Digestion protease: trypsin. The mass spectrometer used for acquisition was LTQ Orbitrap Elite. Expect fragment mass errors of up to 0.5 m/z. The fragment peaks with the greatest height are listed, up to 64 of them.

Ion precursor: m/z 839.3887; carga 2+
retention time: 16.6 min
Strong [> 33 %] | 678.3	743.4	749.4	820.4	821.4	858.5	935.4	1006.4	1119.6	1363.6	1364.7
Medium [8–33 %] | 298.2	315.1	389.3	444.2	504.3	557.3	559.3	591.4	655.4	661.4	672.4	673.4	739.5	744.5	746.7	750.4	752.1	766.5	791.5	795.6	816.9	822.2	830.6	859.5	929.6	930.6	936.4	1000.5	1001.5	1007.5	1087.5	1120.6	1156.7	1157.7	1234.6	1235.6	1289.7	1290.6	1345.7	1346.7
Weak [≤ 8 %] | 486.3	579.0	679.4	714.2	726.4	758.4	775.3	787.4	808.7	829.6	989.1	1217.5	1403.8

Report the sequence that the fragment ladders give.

The neutral mass is 1676.763 Da for the 2+ precursor at m/z 839.3887.

Start at 19.018 (water plus a proton) and follow the y series from the C-terminus:
y? 389.3: +370.3 = a gap, not read here
y? 504.3: +115.0 = D
y? 591.4: +87.1 = S
y? 678.3: +86.9 = S
y? 749.4: +71.1 = A
y? 820.4: +71.0 = A
y? 935.4: +115.0 = D
y? 1006.4: +71.0 = A
y? 1119.6: +113.2 = L/I
y? 1234.6: +115.0 = D
y? 1363.6: +129.0 = E
Delta mass, final y ion to intact peptide (MH+): 314.2 = a gap that may be K/Q + W (this step gives no order)

b fragments, read from the N-terminus, starting with one proton (1.007):
b2 315.1: +314.1 = a gap that may be K/Q + W (this step gives no order)
b3 444.2: +129.1 = E
b4 559.3: +115.1 = D
b5 672.4: +113.1 = L/I
b6 743.4: +71.0 = A
b7 858.5: +115.1 = D
b8 929.6: +71.1 = A
b9 1000.5: +70.9 = A
b10 1087.5: +87.0 = S
b12 1289.7: +202.2 = a gap that may be A + M, or D + S, or T + T (this step gives no order)
b13 1403.8: +114.1 = N
MH+ minus water minus the last b ion: 256.0 = possibly K/Q + K/Q

Putting the steps together: <314.1>EDLADAASSDN<256.0>. This is not a full sequence. Leu and Ile weigh the same, so both are written L.

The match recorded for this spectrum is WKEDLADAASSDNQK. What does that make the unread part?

314.1 = WK (calculated 314.174)
256.0 = QK (calculated 256.154)
Peptide mass: 1676.764 Da (calculated).

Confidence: confident, 99%
Marked peaks: 389.3 is y3; 504.3 is y4; 591.4 is y5; 678.3 is y6; 749.4 is y7; 820.4 is y8; 935.4 is y9; 1006.4 is y10; 1119.6 is y11; 1234.6 is y12; 1363.6 is y13; 746.7 is y14(2+); 315.1 is b2; 444.2 is b3; 559.3 is b4; 672.4 is b5; 743.4 is b6; 858.5 is b7; 929.6 is b8; 1000.5 is b9; 1087.5 is b10; 1289.7 is b12; 1403.8 is b13; 766.5 is b14(2+); 486.3 is y4-18; 661.4 is y6-17; 1217.5 is y12-17; 1345.7 is y13-18; 298.2 is b2-17; 655.4 is b5-17; 726.4 is b6-17; 1156.7 is b11-18; 830.6 is p-18(2+); 679.4 is y6 13C; 744.5 is b6 13C; 750.4 is y7 13C; 821.4 is y8 13C; 859.5 is b7 13C; 930.6 is b8 13C; 936.4 is y9 13C; 1001.5 is b9 13C; 1007.5 is y10 13C; 1120.6 is y11 13C; 1157.7 is b11-18 13C; 1235.6 is y12 13C; 1290.6 is b12 13C; 1346.7 is y13-18 13C; 1364.7 is y13 13C